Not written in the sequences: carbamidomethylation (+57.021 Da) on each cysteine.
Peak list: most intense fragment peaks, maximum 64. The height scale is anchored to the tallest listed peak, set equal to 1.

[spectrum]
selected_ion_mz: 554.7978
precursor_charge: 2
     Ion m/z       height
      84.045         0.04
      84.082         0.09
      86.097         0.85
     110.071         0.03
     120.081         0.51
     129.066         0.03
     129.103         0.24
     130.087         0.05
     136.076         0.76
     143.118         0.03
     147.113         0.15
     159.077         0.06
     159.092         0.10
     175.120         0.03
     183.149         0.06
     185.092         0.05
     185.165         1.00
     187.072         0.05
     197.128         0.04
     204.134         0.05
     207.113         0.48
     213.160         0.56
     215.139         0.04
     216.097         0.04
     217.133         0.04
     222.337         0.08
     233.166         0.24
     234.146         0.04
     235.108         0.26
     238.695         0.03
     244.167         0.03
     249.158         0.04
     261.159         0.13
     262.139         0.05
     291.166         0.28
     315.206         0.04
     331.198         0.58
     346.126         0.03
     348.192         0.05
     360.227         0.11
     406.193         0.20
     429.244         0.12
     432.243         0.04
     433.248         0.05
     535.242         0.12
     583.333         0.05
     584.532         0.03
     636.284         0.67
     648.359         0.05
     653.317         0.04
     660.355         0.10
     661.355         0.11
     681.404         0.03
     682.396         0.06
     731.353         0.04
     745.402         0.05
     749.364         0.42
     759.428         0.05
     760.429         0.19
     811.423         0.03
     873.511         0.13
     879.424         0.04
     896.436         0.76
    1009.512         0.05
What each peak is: [(185.165, "a2"), (86.097, "immonium L/I"), (896.436, "y8"), (636.284, "y6"), (213.160, "b2"), (120.081, "immonium F"), (749.364, "y7"), (291.166, "y3"), (233.166, "internal-LF-CO"), (129.103, "y1-H2O"), (406.193, "y4"), (147.113, "y1"), (261.159, "internal-LF"), (360.227, "b3"), (84.082, "immonium K-NH3"), (1009.512, "y9"), (130.087, "y1-NH3"), (204.134, "y2"), (731.353, "y7-H2O"), (215.139, "internal-LT"), (197.128, "internal-LT-H2O"), (84.045, "immonium E-H2O"), (346.126, "internal-TED")]
Candidate: VLFLTEDSGK
Match confidence: 0.99
Modified residues: none
Calculated monoisotopic mass: 1107.5812 Da
Precursor error: -0.1 ppm
Matched intensity: 61%
Bond coverage: 8 of 9
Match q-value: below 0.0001
Organism: Verticillium dahliae
Precursor neutral mass: 1107.581 Da
Order not fixed by the main ion series: T5-E6

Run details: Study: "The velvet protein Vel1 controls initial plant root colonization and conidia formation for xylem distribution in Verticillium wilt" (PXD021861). The sample is from Verticillium dahliae JR2. Sample conditions: strain: JR2; material: mycelium; medium: potato dextrose medium; time: 72 h growth; extract: GFP-Trap affinity pull-down. Digestion: trypsin. Instrument for these spectra: Q Exactive HF. Note that fragments of known charge are reported as if singly charged.